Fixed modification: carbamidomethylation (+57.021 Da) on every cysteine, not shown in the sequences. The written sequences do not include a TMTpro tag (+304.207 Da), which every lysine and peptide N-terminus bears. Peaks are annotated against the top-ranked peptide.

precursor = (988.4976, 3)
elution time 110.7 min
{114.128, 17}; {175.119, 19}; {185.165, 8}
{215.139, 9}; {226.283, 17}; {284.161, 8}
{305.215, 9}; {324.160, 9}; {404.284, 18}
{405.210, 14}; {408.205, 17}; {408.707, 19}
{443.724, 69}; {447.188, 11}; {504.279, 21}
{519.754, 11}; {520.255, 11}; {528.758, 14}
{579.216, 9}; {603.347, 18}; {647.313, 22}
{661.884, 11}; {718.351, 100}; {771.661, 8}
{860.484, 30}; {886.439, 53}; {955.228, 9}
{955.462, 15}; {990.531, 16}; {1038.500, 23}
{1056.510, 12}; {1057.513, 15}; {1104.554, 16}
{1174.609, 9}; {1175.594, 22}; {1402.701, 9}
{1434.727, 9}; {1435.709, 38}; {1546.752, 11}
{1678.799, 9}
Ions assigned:
| m/z | ion |
|---|---|
| 175.12 | y1 +R |
| 405.21 | y3 +TE |
| 504.28 | y4 +V |
| 603.35 | y5 +V |
| 860.48 | y8 +GTV |
| 1174.61 | y11 +ANE |
| 1434.73 | y13 +PY |
| 404.28 | b1 +V |
| 647.31 | b2 +Y[Phospho] |
| 718.35 | b3 +A |
| 886.44 | b5 +PA |
| 955.46 | b6-H2O |
| 1056.51 | b7-H2O |
| 215.14 | internal TL |
| 305.22 | tag ion |
| 1057.51 | b7-H2O isotope |
Likeliest peptide: VY[Phospho]APASTLVDQPYANEGTVVVTER [good]
Chemical formula: C122[13C]7H205N30[15N]2O45P
Matched intensity: 49%
Backbone bonds with an ion: 11 of 23
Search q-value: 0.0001
Protein match: Desmoglein-2 (DSG2, Q14126)
Position in protein: 967-990
Species: Homo sapiens
Precursor neutral mass: 2962.471 Da

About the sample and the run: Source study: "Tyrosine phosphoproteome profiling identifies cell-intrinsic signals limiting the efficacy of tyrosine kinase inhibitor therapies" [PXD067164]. Sample origin: Homo sapiens. Urea lysis, reduction/alkylation, trypsin digestion, C18 desalting, TMTpro labelling and pooling, anti-phosphotyrosine (4G10, PT-66) immunoprecipitation plus Fe-NTA enrichment; 140-min C18 nanoLC gradient, DDA on Orbitrap Exploris 480. Recorded for this sample: material: cultured cancer cells; medium: RPMI-1640 with 10% FBS; extract: phosphotyrosine peptide immunoprecipitation then Fe-NTA enrichment. enzyme=trypsin. Mass spectrometer: Orbitrap Exploris 480. Fragmentation method: HCD.